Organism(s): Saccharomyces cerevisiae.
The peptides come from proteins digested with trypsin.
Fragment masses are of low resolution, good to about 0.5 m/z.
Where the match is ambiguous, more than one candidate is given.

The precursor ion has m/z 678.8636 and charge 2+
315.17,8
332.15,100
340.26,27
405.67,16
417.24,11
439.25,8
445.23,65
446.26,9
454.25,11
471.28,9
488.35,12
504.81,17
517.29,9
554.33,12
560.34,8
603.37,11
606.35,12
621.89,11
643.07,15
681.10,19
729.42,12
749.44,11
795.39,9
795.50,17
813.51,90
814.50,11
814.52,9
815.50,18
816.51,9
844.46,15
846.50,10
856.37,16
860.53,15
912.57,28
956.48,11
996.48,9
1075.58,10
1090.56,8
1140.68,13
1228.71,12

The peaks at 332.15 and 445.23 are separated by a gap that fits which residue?
The spacing comes out at 113.08. That corresponds to leucine or isoleucine (L/I), residue mass 113.08.

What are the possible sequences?
#1 DTDIVPIDELVK [almost certain, 99%]

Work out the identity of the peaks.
{"488.35": "y4", "603.37": "y5", "813.51": "y7", "912.57": "y8", "1140.68": "y10", "332.15": "b3", "445.23": "b4", "471.28": "y4-NH3", "795.50": "y7-H2O", "315.17": "b3-NH3", "417.24": "a4", "446.26": "b4 M+1", "814.50": "y7 M+1"}

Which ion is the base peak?
Identity of m/z 332.15: b3 - the first 3 residues (DTD), charge 1+.

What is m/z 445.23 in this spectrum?
Assignment for m/z 445.23: b4, i.e. the first 4 residues (DTDI), charge 1+.

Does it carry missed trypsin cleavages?
None.